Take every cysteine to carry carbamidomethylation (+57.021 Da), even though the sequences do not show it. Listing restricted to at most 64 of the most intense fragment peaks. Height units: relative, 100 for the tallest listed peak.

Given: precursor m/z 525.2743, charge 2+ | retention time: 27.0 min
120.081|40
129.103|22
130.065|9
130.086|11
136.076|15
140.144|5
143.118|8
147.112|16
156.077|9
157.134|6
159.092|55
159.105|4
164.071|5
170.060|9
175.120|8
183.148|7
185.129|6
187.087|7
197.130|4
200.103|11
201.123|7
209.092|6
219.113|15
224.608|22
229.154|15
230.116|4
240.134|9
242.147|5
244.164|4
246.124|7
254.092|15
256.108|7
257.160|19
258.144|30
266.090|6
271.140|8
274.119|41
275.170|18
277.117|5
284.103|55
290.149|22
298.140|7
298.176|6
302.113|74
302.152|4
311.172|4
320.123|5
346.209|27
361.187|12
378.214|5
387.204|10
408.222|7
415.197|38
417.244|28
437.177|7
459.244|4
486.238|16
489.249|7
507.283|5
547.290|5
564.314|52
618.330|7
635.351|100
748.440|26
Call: [+27.9949]-SWLAFAAQK 90%
Chemical formula: C50H72N12O13; Theoretical neutral mass: 1048.5342 Da; Mass error: -0.1 ppm; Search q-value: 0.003; Order not shown by the fragments: S1-W2
Fragment ions: Imm-F at 120.081, y1-H2O at 129.103, y1-NH3 at 130.086, y1 at 147.112, int LA-CO at 157.134, Imm-W at 159.092, int LA at 185.129, int AQ at 200.103, int AF at 219.113, y2-H2O at 257.160, y2-NH3 at 258.144, int AAQ at 271.140, a2 at 274.119, y2 at 275.170, b2-H2O at 284.103, int AFA at 290.149, b2 at 302.113, y3 at 346.209, int AFAA at 361.187, a3 at 387.204, b3 at 415.197, y4 at 417.244, y8-NH3^2 at 459.244, b4 at 486.238, y5-NH3 at 547.290, y5 at 564.314, y6-NH3 at 618.330, y6 at 635.351, y7 at 748.440

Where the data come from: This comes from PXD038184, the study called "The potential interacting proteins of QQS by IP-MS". The sample derives from Arabidopsis thaliana. Conditions of this sample: material: anthers; time: flower stage 12-15; extract: immunoprecipitate. Cleaved with trypsin. Mass spectrometer: LTQ. Fragmentation method: HCD.